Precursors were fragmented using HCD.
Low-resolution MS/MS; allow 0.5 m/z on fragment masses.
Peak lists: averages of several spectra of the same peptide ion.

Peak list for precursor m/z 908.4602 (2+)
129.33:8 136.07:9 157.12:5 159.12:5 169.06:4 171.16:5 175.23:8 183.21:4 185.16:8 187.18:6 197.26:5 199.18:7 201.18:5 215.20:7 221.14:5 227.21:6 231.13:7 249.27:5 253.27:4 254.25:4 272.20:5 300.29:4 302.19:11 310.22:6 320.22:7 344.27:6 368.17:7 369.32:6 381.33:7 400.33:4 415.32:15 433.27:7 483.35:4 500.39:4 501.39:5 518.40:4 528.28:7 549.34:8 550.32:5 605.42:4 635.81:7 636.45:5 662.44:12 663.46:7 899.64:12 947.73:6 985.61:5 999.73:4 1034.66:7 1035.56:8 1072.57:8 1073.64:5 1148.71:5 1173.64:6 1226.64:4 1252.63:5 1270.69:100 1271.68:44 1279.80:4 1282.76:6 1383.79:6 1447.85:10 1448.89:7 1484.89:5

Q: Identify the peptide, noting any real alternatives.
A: LAFTLPTSC[+57.0215]YATMAIR (prob. 0.99)

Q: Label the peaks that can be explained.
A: 136.07 is imm Y; 175.23 is y1; 185.16 is b2; 415.32 is b4-H2O; 433.27 is b4; 518.40 is a5; 662.44 is y6; 663.46 is y6 M+1; 899.64 is p-H2O²⁺; 985.61 is y8; 1072.57 is y9; 1073.64 is y9 M+1; 1173.64 is y10; 1252.63 is y11-H2O; 1270.69 is y11; 1271.68 is y11 M+1; 1383.79 is y12; 1484.89 is y13